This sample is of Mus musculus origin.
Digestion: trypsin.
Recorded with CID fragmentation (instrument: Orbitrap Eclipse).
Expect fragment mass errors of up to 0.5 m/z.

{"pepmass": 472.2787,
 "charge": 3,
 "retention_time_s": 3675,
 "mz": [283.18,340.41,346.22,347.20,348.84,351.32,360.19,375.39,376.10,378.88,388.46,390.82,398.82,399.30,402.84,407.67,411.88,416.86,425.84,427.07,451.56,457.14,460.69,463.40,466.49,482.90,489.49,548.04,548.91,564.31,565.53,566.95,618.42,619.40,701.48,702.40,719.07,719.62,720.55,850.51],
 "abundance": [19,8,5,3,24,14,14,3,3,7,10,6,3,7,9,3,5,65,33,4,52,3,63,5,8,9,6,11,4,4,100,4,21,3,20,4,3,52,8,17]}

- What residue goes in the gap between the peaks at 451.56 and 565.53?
  The gap equals 113.97 and corresponds to asparagine (N), which has a residue mass of 114.04.

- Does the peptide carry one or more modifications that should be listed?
  Yes; a TMTpro tag on the N-terminus and a TMTpro tag on K7.

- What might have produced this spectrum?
  [TMTpro]-ALETMNK[TMTpro]
Confidence: 0.99

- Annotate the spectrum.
    283.18 y2++
  348.84 y3++
  351.32 b4-H2O++
  360.19 b4++
  399.30 y4++
  416.86 b5-H2O++
  425.84 b5++
  451.56 y1+
  466.49 precursor-H2O+++
  482.90 b6++
  489.49 b2+
  565.53 y2+
  618.42 b3+
  619.40 b3+ isotope
  701.48 b4-H2O+
  702.40 b4-H2O+ isotope
  719.62 b4+
  720.55 b4+ isotope
  850.51 b5+

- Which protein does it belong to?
  Myelin expression factor 2 (Myef2, Q8C854), residues 148 to 154.

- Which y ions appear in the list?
  y1, y2, y3 and y4.

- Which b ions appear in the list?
  b2, b3, b4, b5 and b6.